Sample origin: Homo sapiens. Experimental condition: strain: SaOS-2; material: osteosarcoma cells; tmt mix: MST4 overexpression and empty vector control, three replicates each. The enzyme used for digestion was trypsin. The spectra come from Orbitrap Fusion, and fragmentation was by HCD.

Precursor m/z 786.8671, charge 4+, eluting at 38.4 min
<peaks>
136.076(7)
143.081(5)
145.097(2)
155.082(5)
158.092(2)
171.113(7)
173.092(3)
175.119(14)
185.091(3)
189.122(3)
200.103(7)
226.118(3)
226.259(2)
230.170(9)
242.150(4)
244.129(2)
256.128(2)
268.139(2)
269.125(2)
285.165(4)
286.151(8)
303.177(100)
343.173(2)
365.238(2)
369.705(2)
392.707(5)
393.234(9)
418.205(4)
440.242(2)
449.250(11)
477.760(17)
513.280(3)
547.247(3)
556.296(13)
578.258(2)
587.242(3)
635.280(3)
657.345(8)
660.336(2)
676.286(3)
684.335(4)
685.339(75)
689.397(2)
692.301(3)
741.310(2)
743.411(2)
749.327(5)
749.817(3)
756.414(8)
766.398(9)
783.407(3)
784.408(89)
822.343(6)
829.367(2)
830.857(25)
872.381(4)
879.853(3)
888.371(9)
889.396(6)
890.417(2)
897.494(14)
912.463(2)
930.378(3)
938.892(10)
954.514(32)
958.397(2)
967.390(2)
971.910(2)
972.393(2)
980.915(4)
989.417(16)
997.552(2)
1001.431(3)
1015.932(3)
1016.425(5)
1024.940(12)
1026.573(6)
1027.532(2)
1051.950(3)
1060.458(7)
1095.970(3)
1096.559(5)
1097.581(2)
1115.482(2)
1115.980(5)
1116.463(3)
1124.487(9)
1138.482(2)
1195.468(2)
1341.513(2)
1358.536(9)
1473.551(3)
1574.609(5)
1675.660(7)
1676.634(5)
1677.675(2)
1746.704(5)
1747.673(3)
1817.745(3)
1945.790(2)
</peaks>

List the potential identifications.
[TMT6plex]-YYEVLGAAATTDYNNNHEGREEDQR (prob. 0.99)

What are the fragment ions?
136.08: Imm-Y, 143.08: internal-AA, 145.10: internal-AT-CO, 155.08: internal-AT-H2O, 158.09: y1-NH3+, 171.11: internal-LG, 173.09: internal-AT, 175.12: y1+, 200.10: internal-GAA, 226.12: internal-AAT-H2O, 230.17: intact tag, 242.15: internal-LGA, 244.13: internal-AAT, 285.17: y2-H2O+, 286.15: y2-NH3+, 303.18: y2+, 343.17: internal-EGR, 365.24: a1+, 393.23: b1+, 418.21: y3+, 547.25: y4+, 556.30: b2+, 578.26: y9++, 635.28: y10++, 657.35: a3+, 676.29: y5+, 685.34: b3+, 692.30: y11++, 749.33: y12++, 756.41: a4+, 766.40: b4-H2O+, 784.41: b4+, 822.34: y13-NH3++, 830.86: y13++, 872.38: y7-NH3+, 879.85: y14-NH3++, 888.37: y14++, 897.49: b5+, 930.38: y15-NH3++, 938.89: y15++, 954.51: b6+, 980.92: y16-NH3++, 989.42: y16++, 1001.43: y8-NH3+, 1015.93: y17-H2O++, 1016.43: y17-NH3++, 1024.94: y17++, 1051.95: y18-NH3++, 1060.46: y18++, 1095.97: y19++, 1115.48: y20-H2O++, 1115.98: y20-NH3++, 1124.49: y20++, 1138.48: y9-NH3+

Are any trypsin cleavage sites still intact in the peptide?
Uncut after R20; total 1.

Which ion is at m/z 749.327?
You are looking at y12++ at m/z 749.327, which corresponds to the last 12 residues (NNNHEGREEDQR), charge 2+.